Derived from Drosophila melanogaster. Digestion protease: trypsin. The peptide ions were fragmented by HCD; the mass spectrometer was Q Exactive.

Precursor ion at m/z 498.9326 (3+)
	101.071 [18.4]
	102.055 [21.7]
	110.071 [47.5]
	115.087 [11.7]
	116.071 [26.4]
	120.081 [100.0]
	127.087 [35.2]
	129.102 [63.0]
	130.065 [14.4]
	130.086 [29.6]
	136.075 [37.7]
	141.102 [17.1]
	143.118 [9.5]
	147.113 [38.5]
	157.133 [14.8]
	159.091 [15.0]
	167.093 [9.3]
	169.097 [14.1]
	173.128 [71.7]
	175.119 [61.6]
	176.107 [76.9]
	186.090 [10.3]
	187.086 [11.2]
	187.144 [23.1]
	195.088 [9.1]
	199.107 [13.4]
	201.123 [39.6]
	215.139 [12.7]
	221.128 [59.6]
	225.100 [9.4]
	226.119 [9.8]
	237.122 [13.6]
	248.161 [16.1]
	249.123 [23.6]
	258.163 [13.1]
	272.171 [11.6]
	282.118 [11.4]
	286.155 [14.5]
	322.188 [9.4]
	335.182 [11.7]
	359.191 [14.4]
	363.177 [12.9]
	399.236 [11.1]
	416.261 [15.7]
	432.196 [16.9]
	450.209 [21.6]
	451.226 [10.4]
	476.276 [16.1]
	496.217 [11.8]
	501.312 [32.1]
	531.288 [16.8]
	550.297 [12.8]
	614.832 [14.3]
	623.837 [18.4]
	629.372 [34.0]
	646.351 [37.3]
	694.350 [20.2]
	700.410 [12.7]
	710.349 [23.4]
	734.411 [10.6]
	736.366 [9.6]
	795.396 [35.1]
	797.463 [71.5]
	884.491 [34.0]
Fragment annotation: 110.071 imm H; 120.081 imm F; 175.119 y1; 221.128 a2; 226.119 internal-PAG; 249.123 b2; 282.118 internal-GHS; 363.177 internal-PAGH; 399.236 y9^2; 450.209 internal-PAGHS; 501.312 y5; 614.832 y14-18^2; 623.837 y14^2; 629.372 y7; 700.410 y8; 797.463 y9; 884.491 y10
Best hit: FTPAGHSPAGAGGVIR
Certainty: 90%
Modifications: none | Elemental formula: C66H103N21O19 | Precursor error: +1.4 ppm | Share of listed intensity explained: 37% | Bond coverage: 7 of 15 | Source protein: Kinesin heavy chain 73, isoform E (Khc-73, A0A0B4KFR5) | Position in protein: 1398-1413 | Protein's organism: Drosophila melanogaster | Measured neutral mass: 1493.776 Da